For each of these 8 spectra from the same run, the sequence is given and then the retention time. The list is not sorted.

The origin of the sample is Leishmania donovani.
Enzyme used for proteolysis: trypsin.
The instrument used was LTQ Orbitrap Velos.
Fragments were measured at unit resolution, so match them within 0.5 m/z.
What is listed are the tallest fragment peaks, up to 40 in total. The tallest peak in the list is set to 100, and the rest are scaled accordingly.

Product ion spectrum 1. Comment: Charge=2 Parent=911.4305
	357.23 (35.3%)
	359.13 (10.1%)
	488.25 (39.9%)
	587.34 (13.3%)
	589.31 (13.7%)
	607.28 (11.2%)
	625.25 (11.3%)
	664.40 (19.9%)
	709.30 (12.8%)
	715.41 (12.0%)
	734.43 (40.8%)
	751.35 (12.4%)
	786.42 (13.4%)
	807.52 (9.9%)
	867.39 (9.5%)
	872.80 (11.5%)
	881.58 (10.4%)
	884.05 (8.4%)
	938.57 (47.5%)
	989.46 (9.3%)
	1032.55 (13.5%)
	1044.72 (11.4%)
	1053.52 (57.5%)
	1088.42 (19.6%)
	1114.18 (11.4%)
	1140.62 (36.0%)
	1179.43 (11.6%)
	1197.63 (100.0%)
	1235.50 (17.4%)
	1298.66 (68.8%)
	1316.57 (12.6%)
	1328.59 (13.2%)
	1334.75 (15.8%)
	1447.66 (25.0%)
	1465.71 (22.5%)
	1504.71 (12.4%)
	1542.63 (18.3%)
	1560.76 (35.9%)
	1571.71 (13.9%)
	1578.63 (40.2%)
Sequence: SYSGETGSDGFFVMLPK
Reliability: confident, 99%
Peaks accounted for: 357.23 -> y3 | 488.25 -> y4 | 587.34 -> y5 | 607.28 -> b6-H2O | 625.25 -> b6 | 664.40 -> b7-H2O | 734.43 -> y6 | 751.35 -> b8-H2O | 786.42 -> y15(2+) | 881.58 -> y7 | 938.57 -> y8 | 1053.52 -> y9 | 1088.42 -> b11 | 1140.62 -> y10 | 1197.63 -> y11 | 1235.50 -> b12 | 1298.66 -> y12 | 1316.57 -> b13-H2O | 1447.66 -> b14-H2O | 1465.71 -> b14 | 1560.76 -> b15-H2O | 1571.71 -> y15 | 1578.63 -> b15
RT (min): 159.7

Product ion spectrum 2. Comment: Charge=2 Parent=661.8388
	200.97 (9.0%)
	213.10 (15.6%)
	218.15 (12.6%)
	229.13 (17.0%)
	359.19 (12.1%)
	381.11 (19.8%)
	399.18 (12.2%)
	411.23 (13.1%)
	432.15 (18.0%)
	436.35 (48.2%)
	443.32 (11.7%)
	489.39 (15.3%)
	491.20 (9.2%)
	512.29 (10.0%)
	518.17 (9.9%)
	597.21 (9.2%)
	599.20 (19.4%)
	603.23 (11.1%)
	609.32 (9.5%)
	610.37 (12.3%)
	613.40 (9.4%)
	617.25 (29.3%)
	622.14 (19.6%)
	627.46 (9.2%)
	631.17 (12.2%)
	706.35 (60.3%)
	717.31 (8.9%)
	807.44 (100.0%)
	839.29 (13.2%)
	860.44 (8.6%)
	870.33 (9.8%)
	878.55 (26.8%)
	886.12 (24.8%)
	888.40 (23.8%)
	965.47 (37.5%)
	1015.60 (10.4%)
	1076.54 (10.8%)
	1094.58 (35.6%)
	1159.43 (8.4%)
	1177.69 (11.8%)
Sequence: VEESATGNVFAAK
Reliability: confident, 99%
Peaks accounted for: 218.15 -> y2 | 229.13 -> b2 | 436.35 -> y4 | 599.20 -> b6-H2O | 617.25 -> b6 | 706.35 -> y7 | 807.44 -> y8 | 860.44 -> y9-H2O | 870.33 -> b9-NH3 | 878.55 -> y9 | 965.47 -> y10 | 1076.54 -> y11-H2O | 1094.58 -> y11
RT (min): 71.2

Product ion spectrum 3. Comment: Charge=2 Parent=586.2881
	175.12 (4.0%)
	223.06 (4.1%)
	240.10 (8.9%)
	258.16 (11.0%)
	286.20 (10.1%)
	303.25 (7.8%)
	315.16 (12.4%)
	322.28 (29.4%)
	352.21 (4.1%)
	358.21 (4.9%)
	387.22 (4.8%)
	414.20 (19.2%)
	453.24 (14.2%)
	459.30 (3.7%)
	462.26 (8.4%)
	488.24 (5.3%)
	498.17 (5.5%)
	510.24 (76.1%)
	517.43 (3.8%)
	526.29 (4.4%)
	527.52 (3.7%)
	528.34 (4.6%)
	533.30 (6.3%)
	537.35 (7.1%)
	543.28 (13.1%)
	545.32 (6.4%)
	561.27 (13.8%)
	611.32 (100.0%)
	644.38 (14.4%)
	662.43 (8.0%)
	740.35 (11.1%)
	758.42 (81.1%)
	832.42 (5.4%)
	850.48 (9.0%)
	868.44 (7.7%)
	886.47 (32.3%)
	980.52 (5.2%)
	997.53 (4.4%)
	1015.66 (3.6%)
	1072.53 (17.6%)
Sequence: VGEQFTGMFR
Reliability: confident, 99%
Peaks accounted for: 175.12 -> y1 | 258.16 -> a3 | 286.20 -> b3 | 322.28 -> y2 | 414.20 -> b4 | 453.24 -> y3 | 510.24 -> y4 | 533.30 -> a5 | 543.28 -> b5-H2O | 561.27 -> b5 | 611.32 -> y5 | 644.38 -> b6-H2O | 662.43 -> b6 | 740.35 -> y6-H2O | 758.42 -> y6 | 832.42 -> b8-H2O | 850.48 -> b8 | 868.44 -> y7-H2O | 886.47 -> y7 | 980.52 -> b9-NH3 | 1015.66 -> y8 | 1072.53 -> y9
RT (min): 126.7

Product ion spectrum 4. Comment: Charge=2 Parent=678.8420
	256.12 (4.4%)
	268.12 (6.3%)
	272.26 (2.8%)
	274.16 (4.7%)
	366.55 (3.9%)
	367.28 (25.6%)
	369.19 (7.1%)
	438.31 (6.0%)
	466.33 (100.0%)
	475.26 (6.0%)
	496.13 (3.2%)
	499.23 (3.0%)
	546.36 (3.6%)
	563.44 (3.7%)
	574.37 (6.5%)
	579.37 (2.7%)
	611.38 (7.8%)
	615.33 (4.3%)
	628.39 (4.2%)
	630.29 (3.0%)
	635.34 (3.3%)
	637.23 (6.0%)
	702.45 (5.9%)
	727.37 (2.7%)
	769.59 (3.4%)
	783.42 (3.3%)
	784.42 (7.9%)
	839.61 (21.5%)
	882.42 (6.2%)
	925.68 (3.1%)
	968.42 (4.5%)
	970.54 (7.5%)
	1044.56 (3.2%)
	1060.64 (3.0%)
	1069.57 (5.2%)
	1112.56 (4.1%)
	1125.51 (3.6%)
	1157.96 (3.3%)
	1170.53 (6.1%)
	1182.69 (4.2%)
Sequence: DASIMHQVSNVR
Reliability: confident, 99%
Peaks accounted for: 256.12 -> b3-H2O | 369.19 -> b4-H2O | 475.26 -> y4 | 574.37 -> y5 | 637.23 -> b6-H2O | 702.45 -> y6 | 783.42 -> b7 | 839.61 -> y7 | 882.42 -> b8 | 970.54 -> y8 | 1182.69 -> b11
RT (min): 76.2

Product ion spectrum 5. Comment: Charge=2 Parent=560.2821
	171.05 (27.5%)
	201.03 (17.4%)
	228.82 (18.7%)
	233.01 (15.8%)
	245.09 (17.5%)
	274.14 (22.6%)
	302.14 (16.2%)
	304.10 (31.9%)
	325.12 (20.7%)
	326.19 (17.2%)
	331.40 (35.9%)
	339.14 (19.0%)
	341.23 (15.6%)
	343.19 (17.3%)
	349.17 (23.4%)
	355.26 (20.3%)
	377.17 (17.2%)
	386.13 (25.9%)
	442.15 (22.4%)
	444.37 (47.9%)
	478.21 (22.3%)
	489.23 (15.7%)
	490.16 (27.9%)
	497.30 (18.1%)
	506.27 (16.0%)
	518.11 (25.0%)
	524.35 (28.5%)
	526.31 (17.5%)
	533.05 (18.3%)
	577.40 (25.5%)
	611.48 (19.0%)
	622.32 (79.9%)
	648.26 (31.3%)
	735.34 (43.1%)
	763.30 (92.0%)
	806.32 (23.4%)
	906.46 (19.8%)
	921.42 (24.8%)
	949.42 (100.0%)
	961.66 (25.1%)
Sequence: VASVDAAETEK
Reliability: confident, 99%
Peaks accounted for: 171.05 -> b2 | 339.14 -> b4-H2O | 377.17 -> y3 | 489.23 -> y4-NH3 | 506.27 -> y4 | 648.26 -> y6 | 763.30 -> y7 | 949.42 -> y9
RT (min): 34.1

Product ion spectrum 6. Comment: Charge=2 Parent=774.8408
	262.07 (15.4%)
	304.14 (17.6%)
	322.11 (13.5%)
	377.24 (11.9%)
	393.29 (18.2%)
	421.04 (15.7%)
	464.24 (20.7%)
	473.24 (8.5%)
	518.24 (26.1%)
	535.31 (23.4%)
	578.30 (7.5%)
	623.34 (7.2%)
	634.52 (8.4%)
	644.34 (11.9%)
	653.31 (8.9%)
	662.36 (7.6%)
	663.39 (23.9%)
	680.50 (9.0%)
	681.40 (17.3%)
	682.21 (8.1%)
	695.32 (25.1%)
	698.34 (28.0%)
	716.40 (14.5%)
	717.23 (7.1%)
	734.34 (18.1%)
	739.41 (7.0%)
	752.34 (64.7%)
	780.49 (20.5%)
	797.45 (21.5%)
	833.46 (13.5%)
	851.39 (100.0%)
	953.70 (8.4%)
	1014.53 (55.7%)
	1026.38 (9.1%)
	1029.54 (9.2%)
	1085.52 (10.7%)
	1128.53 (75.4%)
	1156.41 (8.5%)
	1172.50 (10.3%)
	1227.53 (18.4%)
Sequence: SSFVNYVGC[Carbamidomethyl]ASDDK
Reliability: confident, 99%
Peaks accounted for: 262.07 -> y2 | 304.14 -> b3-H2O | 322.11 -> b3 | 377.24 -> y3 | 393.29 -> a4 | 464.24 -> y4 | 518.24 -> b5-NH3 or y5-NH3 | 535.31 -> y5 or b5 | 681.40 -> b6-NH3 | 682.21 -> b6-NH3 isotope | 695.32 -> y6 | 698.34 -> b6 | 734.34 -> y7-H2O | 752.34 -> y7 | 780.49 -> b7-NH3 | 797.45 -> b7 | 833.46 -> y8-H2O | 851.39 -> y8 | 1014.53 -> y9 or b9 | 1085.52 -> b10 | 1128.53 -> y10 | 1172.50 -> b11 | 1227.53 -> y11
RT (min): 98.2

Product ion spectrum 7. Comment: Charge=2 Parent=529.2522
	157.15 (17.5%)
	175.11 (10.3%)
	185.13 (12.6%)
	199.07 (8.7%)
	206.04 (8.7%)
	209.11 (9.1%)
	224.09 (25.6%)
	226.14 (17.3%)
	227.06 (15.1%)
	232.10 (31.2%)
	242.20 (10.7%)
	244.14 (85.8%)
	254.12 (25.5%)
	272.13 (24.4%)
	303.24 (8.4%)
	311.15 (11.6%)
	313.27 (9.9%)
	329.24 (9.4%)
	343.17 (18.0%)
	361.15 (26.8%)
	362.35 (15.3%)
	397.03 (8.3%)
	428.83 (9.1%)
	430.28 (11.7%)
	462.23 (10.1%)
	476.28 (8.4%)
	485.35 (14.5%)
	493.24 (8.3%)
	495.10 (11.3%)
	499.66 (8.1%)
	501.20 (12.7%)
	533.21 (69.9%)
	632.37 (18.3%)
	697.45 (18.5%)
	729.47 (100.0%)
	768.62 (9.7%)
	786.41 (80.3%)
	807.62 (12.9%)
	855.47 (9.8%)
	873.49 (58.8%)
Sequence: SPSGPVGDEGR
Reliability: confident, 99%
Peaks accounted for: 157.15 -> a2 or y1-H2O | 175.11 -> y1 | 185.13 -> b2 | 232.10 -> y2 | 244.14 -> a3 | 254.12 -> b3-H2O | 272.13 -> b3 | 311.15 -> b4-H2O | 329.24 -> b4 | 343.17 -> y3-H2O | 361.15 -> y3 | 476.28 -> y4 | 533.21 -> y5 | 632.37 -> y6 | 697.45 -> b8 | 729.47 -> y7 | 786.41 -> y8 | 855.47 -> y9-H2O or a10 | 873.49 -> y9
RT (min): 26.5

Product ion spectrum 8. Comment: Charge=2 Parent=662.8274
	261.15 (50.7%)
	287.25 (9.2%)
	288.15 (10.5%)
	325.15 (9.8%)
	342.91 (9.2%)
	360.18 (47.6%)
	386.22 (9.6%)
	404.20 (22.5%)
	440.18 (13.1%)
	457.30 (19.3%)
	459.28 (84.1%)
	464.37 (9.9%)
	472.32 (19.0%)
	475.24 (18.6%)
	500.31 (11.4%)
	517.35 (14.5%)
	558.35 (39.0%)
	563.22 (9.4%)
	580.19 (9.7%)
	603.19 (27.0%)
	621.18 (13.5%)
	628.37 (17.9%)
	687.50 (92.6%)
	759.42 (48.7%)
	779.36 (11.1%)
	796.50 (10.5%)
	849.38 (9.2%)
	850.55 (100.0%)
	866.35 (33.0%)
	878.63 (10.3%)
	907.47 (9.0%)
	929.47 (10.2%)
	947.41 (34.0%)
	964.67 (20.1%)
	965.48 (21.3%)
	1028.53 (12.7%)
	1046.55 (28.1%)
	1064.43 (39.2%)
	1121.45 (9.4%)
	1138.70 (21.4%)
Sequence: ADSSNYEVVVGGK
Reliability: confident, 99%
Peaks accounted for: 261.15 -> y3 | 360.18 -> y4 | 457.30 -> b5-H2O | 459.28 -> y5 | 475.24 -> b5 | 558.35 -> y6 | 621.18 -> b6-NH3 | 687.50 -> y7 | 849.38 -> b8-NH3 | 850.55 -> y8 | 866.35 -> b8 | 947.41 -> b9-H2O | 964.67 -> y9 | 965.48 -> b9 | 1046.55 -> b10-H2O | 1064.43 -> b10 | 1121.45 -> b11 | 1138.70 -> y11
RT (min): 69.7